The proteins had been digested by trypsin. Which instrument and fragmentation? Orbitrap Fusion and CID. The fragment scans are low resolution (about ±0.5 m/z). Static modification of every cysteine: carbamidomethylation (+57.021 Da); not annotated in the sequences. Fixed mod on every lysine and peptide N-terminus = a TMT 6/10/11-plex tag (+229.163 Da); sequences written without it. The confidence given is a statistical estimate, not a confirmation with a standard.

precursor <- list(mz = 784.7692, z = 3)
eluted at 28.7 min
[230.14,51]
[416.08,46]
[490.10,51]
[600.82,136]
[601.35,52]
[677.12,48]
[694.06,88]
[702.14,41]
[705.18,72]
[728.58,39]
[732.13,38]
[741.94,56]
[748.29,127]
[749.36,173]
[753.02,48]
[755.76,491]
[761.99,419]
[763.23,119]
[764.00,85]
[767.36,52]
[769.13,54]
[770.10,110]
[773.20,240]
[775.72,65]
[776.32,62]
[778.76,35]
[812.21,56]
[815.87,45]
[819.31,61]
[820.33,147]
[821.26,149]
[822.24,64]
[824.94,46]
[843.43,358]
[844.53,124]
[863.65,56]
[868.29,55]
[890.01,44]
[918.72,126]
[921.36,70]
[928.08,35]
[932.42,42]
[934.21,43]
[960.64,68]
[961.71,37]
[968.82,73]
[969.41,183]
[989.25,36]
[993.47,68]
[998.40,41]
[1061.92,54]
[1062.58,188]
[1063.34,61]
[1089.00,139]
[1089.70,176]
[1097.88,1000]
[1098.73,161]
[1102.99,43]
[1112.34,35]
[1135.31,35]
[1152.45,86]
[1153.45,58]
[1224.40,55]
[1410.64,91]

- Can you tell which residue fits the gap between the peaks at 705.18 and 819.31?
  The gap comes to 114.13. The residue that fits is asparagine (N), residue mass 114.04.

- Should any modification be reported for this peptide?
  No reportable modification.

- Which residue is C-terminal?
  The residue is lysine (K).

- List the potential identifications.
  WTGMNFGEKPQQGGK, confident, 99%

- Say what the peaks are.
  490.10 y3 +GGK, 843.43 y6 +PQQ, 600.82 y7^2+ +K, 694.06 y9^2+ +GE, 767.36 y10^2+ +F, 890.01 y12^2+ +MN, 918.72 y13^2+ +G, 969.41 y14^2+ +T, 705.18 b4, 819.31 b5 +N, 1152.45 b8 +FGE, 755.76 b9^2+ +K, 844.53 y6 13C, 1153.45 b8 13C